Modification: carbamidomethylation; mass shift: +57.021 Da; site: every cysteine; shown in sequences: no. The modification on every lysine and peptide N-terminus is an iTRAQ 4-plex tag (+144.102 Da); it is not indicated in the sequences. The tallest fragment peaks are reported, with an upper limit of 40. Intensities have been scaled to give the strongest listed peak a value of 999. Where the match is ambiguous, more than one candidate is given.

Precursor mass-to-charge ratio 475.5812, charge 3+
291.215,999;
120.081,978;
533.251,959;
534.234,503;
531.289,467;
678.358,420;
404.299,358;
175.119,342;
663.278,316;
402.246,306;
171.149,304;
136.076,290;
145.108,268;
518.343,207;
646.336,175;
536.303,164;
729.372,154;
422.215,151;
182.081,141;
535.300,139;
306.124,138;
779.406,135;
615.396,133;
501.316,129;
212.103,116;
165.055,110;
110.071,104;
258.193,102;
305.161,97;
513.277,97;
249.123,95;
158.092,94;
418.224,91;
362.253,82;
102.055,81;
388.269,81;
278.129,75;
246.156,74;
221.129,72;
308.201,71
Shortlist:
1) LCDLTFEQVR, 0.99
Error: -2.4 ppm
Share of listed intensity explained: 50%
Backbone bonds with an ion: 8 of 9
Protein match: Glycerophosphodiester phosphodiesterase 1 (Gde1, Q9JL56)
Residues: 126-135
Interpreted peaks: 175.119: y1, 402.246: y3, 531.289: y4, 678.358: y5, 779.406: y6, 258.193: b1, 418.224: b2, 533.251: b3, 646.336: b4, 158.092: y1-NH3, 513.277: y4-H2O, 729.372: b5-H2O, 221.129: int(TF-CO), 249.123: int(TF), 102.055: Imm-E, 120.081: Imm-F, 145.108: tag ion

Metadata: The sample was obtained from Mus musculus. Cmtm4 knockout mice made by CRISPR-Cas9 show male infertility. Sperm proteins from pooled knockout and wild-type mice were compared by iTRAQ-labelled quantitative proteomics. Conditions of this sample: material: sperm; itraq mix: Cmtm4 knockout and wild type. Protease: trypsin. The instrument was Q Exactive.